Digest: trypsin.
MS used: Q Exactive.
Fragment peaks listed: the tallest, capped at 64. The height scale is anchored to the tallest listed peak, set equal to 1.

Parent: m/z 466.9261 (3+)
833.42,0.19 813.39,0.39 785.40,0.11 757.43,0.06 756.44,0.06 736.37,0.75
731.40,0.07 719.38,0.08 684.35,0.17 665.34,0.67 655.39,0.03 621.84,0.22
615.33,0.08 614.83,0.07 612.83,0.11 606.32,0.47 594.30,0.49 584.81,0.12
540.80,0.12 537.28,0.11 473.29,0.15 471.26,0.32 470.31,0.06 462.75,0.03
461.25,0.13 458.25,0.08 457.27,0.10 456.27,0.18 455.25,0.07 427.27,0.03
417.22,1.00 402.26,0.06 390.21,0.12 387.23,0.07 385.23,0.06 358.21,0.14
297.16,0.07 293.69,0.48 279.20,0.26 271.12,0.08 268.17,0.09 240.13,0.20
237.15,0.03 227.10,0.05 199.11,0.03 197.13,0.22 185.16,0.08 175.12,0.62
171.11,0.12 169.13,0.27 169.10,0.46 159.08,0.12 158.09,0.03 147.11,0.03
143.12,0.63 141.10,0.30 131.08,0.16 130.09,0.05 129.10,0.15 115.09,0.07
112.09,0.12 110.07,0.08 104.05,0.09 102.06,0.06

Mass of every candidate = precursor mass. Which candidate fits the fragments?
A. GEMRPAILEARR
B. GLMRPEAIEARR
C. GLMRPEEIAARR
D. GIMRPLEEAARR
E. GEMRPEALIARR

Chosen: C (GLMRPEEIAARR). Match counts for b and y ions: 3 for A, 9 for B, 13 for C, 9 for D and 3 for E.

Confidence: 99%
Identified fragments:
E immonium 102.06
M immonium 104.05
R-NH3 immonium 112.09
a2 143.12
y1-NH3 158.09
b2 171.11
y1 175.12
y4^2+ 237.15
y5^2+ 293.69
y6^2+ 358.21
y3-NH3 385.23
y3 402.26
y4-NH3 456.27
b4 458.25
prec-NH3^3+ 461.25
y8-NH3^2+ 462.75
y8^2+ 471.26
y4 473.29
y9-NH3^2+ 540.80
y10-NH3^2+ 606.32
b11^2+ 612.83
y10^2+ 614.83
y10^2+ isotope 615.33
b6 684.35
a7 785.40
b7 813.39